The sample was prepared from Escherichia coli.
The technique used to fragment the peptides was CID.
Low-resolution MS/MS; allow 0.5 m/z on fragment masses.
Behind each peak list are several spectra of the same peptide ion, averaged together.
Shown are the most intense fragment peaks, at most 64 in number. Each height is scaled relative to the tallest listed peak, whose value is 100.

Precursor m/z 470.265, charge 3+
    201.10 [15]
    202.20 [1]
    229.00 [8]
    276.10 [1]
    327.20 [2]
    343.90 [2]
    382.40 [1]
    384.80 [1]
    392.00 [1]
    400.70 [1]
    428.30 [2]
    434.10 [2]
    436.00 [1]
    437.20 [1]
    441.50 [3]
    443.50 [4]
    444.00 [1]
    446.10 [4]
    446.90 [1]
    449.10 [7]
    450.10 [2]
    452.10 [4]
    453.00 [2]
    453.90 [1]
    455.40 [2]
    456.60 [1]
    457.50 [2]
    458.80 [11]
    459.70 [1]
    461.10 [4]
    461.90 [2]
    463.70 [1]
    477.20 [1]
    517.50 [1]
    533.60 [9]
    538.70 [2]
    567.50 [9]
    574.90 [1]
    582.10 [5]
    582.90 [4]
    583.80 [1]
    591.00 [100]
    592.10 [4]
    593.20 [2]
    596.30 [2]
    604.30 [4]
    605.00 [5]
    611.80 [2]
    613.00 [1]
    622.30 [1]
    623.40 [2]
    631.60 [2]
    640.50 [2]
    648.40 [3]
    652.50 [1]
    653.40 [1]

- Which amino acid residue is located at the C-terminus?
  Lysine (K)

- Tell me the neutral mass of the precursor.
  The neutral mass is 1407.773 Da, from (m/z − 1.00728) × 3.

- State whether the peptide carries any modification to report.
  No modification to report.

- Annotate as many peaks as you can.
  533.60: y10^2
591.00: y11^2 +D
201.10: a2

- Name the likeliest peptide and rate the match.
  DIDLALDAAHKVK (99%)

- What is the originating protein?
  Aldehyde dehydrogenase B (aldB, P37685), residues 63 to 75.

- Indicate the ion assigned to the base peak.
  At m/z 591.00: y11^2, corresponding to the last 11 residues (DLALDAAHKVK), charge 2+.

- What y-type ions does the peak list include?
  y10 and y11.